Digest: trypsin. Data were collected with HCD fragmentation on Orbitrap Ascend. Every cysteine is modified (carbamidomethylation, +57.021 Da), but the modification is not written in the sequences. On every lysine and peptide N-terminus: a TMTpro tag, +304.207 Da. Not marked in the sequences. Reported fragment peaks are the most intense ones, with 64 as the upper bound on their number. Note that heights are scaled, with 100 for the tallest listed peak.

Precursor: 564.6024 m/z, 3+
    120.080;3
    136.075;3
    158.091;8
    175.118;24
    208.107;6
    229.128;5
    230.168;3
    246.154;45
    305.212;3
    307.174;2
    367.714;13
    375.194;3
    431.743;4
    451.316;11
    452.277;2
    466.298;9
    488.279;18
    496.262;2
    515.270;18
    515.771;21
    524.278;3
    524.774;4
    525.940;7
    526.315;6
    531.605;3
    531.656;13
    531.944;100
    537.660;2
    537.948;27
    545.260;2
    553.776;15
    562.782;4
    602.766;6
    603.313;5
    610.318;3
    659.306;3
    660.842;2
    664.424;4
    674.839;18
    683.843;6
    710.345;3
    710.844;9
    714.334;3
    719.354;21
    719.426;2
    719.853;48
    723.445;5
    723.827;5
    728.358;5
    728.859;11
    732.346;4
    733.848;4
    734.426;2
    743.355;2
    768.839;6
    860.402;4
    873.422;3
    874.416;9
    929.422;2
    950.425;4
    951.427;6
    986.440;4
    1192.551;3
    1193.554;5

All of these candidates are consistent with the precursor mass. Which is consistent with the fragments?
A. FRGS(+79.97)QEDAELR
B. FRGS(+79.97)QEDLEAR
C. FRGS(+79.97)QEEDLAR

Option B. Matched fragment ions of the b and y series: 8 for A, 10 for B and 8 for C.

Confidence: high, 99%
Peak annotations: 120.080: imm(F), 158.091: y1-NH3, 175.118: y1, 229.128: y2-NH3, 246.154: y2, 305.212: whole tag, 367.714: b4-H3PO4++, 375.194: y3, 431.743: b5-H3PO4++, 452.277: b1, 488.279: y4, 496.262: b6-H3PO4++, 531.944: p-H3PO4+++, 553.776: b7-H3PO4++, 602.766: b7++, 610.318: b8-H3PO4++, 659.306: b8++, 674.839: b9-H3PO4++, 714.334: y6-H2O, 723.827: b9++, 732.346: y6, 734.426: b4-H3PO4, 860.402: y7, 929.422: y8-H3PO4, 986.440: y9-H3PO4